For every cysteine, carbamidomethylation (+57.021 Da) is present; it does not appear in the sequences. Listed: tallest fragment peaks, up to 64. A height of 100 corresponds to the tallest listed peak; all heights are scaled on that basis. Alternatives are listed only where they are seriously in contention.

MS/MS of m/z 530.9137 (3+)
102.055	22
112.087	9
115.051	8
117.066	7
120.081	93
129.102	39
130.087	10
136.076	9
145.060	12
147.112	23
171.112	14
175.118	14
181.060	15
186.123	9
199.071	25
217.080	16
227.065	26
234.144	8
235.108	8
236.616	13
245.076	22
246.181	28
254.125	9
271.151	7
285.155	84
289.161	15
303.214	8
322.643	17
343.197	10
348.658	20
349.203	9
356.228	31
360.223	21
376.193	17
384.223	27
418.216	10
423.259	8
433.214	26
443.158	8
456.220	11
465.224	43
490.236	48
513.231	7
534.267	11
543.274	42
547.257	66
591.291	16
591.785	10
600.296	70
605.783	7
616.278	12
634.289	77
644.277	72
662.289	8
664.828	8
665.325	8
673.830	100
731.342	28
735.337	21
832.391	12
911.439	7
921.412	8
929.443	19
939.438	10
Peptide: EDFNRPPTSGGGSGGR
Confidence: 99%
Modifications: none
Chemical formula: C64H99N23O25
Explained intensity: 70%
Species: Marchantia polymorpha
Observed mass: 1589.719 Da
Order taken from the database: none
Fragment matches: 175.118 is y1, 289.161 is y3, 376.193 is y4, 433.214 is y5, 490.236 is y6, 547.257 is y7, 634.289 is y8, 735.337 is y9, 832.391 is y10, 929.443 is y11, 465.224 is y11^2+, 543.274 is y12^2+, 600.296 is y13^2+, 673.830 is y14^2+, 731.342 is y15^2+, 245.076 is b2, 662.289 is b5, 271.151 is y3-H2O, 236.616 is y6-H2O^2+, 616.278 is y8-H2O, 911.439 is y11-H2O, 456.220 is y11-H2O^2+, 534.267 is y12-H2O^2+, 591.291 is y13-H2O^2+, 591.785 is y13-NH3^2+, 664.828 is y14-H2O^2+, 227.065 is b2-H2O, 644.277 is b5-H2O, 322.643 is b5-H2O^2+, 939.438 is b8-H2O, 102.055 is a1, 217.080 is a2, 115.051 is internal-GG, 117.066 is internal-SG-CO, 145.060 is internal-SG, 418.216 is internal-FNR, 112.087 is imm(R-NH3), 120.081 is imm(F), 665.325 is y14-H2O^2+ iso1

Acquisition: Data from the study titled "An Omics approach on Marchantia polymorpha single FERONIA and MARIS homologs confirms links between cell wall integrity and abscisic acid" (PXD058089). The sample was obtained from Marchantia polymorpha. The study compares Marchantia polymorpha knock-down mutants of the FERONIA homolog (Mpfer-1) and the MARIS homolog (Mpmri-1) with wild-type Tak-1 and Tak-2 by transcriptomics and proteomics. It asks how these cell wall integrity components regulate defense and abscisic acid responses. Sample conditions: run type: fraction series; material: thallus with rhizoids; pooled conditions: Tak-1, Tak-2, Mpfer-1, Mpmri-1; extract: strong cation exchange fractionation; fraction: SCX fraction 7. The enzyme used for digestion was trypsin. Tandem mass spectra were obtained on Q Exactive Plus by means of HCD fragmentation.